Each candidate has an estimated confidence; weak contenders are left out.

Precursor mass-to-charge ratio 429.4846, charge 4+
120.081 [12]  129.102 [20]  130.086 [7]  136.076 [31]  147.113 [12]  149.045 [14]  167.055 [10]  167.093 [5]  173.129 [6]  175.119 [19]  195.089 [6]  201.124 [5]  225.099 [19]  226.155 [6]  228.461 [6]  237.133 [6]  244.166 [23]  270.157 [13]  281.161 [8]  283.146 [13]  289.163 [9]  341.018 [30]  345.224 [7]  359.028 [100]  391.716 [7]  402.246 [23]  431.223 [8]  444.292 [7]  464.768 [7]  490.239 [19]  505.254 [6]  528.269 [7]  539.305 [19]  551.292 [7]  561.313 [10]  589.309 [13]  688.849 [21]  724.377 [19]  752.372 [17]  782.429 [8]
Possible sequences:
1. M(ox)AHHTLLLGSGHVGLR | probable, 90%
Calculated mass: 1713.9097 Da
Intensity explained: 8%
Bonds covered: 4 of 15
Organism: Homo sapiens
Neutral mass: 1713.909 Da
Stretches of unproven order: M1-L8, G9-H12, G14-L15
Interpreted peaks:
120.081 [12](unassigned)  129.102 [20](unassigned)  130.086 [7](unassigned)  136.076 [31](unassigned)  147.113 [12](unassigned)  149.045 [14](unassigned)  167.055 [10](unassigned)  167.093 [5](unassigned)  173.129 [6](unassigned)  175.119 [19](y1)  195.089 [6](unassigned)  201.124 [5](unassigned)  225.099 [19](unassigned)  226.155 [6](unassigned)  228.461 [6](unassigned)  237.133 [6](unassigned)  244.166 [23](unassigned)  270.157 [13](unassigned)  281.161 [8](unassigned)  283.146 [13](unassigned)  289.163 [9](unassigned)  341.018 [30](unassigned)  345.224 [7](y3)  359.028 [100](unassigned)  391.716 [7](y8++)  402.246 [23](unassigned)  431.223 [8](unassigned)  444.292 [7](y4)  464.768 [7](unassigned)  490.239 [19](unassigned)  505.254 [6](unassigned)  528.269 [7](unassigned)  539.305 [19](unassigned)  551.292 [7](unassigned)  561.313 [10](unassigned)  589.309 [13](unassigned)  688.849 [21](unassigned)  724.377 [19](unassigned)  752.372 [17](unassigned)  782.429 [8](y8)

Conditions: Organism: Homo sapiens. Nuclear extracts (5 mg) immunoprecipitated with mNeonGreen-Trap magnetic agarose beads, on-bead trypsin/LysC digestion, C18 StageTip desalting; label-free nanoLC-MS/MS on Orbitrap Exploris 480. Sample conditions: strain: HEK-293T; material: nuclear extract; extract: mNeonGreen-Trap immunoprecipitation. The digesting enzyme was trypsin. Spectra from Orbitrap Exploris 480, fragmentation method HCD.